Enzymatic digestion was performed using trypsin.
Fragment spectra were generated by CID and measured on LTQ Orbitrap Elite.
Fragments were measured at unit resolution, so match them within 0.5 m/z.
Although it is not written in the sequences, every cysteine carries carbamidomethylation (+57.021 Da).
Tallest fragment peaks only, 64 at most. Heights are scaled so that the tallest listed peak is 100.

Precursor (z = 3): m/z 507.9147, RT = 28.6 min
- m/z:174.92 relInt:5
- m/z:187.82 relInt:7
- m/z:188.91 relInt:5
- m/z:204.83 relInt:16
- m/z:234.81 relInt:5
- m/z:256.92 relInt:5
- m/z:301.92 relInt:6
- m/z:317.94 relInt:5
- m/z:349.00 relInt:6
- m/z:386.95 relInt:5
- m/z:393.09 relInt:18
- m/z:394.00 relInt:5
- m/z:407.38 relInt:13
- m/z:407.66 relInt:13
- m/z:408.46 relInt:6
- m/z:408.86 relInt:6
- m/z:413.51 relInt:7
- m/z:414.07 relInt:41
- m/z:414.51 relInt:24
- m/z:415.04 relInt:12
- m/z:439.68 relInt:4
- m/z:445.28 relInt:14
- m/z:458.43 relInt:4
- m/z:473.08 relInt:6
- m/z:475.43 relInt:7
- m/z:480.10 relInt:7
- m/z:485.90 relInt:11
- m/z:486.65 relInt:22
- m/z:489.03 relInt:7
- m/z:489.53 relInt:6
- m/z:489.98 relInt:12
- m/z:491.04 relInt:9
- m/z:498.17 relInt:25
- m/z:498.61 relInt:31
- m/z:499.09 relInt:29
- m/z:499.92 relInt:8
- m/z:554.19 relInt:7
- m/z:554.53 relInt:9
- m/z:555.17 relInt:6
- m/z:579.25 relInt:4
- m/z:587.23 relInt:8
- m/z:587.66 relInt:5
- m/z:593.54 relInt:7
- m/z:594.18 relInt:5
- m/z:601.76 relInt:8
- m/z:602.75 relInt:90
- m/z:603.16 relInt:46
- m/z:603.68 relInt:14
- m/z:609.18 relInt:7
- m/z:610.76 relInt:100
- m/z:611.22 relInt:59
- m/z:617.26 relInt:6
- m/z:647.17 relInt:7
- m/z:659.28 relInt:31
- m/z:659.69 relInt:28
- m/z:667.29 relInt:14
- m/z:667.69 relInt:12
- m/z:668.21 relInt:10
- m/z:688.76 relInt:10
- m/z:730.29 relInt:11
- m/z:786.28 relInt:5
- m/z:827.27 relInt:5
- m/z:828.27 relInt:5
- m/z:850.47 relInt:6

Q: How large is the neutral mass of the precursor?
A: Taking the proton mass 1.00728 off the m/z and then multiplying by 3 gives 1520.722 Da.

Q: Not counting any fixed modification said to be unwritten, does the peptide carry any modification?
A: Yes. Present: oxidation on M2.

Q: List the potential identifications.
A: GM[Oxidation]IPHHQGAIDMAK (90%)

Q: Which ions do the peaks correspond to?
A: y9^2 = 485.90, y10^2 = 554.53, b11^2 = 587.23, y11^2 = 602.75, y12^2 = 659.28, b13^2 = 688.76

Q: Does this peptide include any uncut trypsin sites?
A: No site was missed.

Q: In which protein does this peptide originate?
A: Uncharacterized protein (DUF305 family) (GGI64_002398, A0A7Z0IXZ7, Rhizobium leguminosarum), residues 68 to 81 (not unique: other genes encoding it, 2).

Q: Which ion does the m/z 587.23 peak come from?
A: At m/z 587.23: b11^2, corresponding to the first 11 residues (GMIPHHQGAID), charge 2+.